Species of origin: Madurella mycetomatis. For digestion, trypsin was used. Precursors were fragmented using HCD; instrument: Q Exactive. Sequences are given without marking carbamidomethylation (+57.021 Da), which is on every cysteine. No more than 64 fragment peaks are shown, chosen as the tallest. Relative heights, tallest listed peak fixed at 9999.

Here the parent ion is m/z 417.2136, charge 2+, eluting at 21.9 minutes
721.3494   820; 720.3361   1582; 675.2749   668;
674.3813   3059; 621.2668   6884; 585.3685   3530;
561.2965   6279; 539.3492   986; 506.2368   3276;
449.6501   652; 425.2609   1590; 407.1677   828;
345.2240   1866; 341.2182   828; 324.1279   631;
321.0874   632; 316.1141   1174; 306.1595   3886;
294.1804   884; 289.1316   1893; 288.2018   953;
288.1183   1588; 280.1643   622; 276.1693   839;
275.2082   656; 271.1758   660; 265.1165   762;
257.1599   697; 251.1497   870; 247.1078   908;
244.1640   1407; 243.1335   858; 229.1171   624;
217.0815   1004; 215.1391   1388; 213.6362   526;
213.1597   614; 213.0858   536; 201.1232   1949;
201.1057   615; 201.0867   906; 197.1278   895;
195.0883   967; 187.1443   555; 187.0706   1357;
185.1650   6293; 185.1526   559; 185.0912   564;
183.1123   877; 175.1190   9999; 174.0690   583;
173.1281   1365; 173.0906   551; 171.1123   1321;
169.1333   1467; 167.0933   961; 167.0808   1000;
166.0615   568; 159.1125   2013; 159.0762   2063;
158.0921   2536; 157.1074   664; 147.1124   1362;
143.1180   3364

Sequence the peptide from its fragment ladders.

Converting the precursor at m/z 417.2136 (2+) to neutral mass gives 832.413 Da.

y ions, from the C-terminus, starting at water plus a proton (19.018):
y1 175.1190: +156.1012 = R
y2 306.1595: +131.0405 = M
y4 506.2368: +200.0773 = perhaps A + E (order unknown)
y5 621.2668: +115.0300 = D
y6 720.3361: +99.0693 = V
Delta (MH+ - last y): 113.08 = L/I

What the steps support is LVD[gap 200.0773]MR; they leave the rest open. Any L could be I.

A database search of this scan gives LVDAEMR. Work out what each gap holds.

The gap of 200.0773 is AE, calculated 200.080.
Its calculated mass is 832.411 Da, and the precursor gives 832.413.

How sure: secure, 98%
Fragment ions: y1-18 157.1074, y1-17 158.0921, y1 175.1190, a2 185.1650, b2 213.1597, y2-17 289.1316, y2 306.1595, int. DAE 316.1141, y4 506.2368, y5 621.2668, y6 720.3361